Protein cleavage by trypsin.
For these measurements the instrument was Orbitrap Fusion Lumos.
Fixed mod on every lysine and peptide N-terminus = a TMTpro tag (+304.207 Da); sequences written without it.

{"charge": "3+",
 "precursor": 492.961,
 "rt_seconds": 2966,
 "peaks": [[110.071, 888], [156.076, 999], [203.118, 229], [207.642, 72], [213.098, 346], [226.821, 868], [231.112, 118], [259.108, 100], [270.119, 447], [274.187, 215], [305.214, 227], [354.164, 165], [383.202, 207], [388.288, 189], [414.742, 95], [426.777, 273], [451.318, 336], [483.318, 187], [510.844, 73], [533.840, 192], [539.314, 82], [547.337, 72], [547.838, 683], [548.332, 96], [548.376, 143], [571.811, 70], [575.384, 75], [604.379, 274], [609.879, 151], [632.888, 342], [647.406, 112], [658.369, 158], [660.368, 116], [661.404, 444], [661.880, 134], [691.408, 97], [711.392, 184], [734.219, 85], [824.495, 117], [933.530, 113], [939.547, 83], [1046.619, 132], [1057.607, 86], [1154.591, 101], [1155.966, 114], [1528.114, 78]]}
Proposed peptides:
1. KDLELGGH, 99%
Matched intensity: 51%
Backbone bonds with an ion: 6 of 7
Peptide ends: one end was not made by the enzyme
Residues the ladder does not order: K1-D2
Ions assigned: 156.076 (y1) | 213.098 (y2) | 270.119 (y3) | 383.202 (y4) | 426.777 (b2++) | 483.318 (b3++) | 547.838 (b4++) | 604.379 (b5++) | 632.888 (b6++) | 661.404 (b7++) | 110.071 (imm H) | 305.214 (tag ion)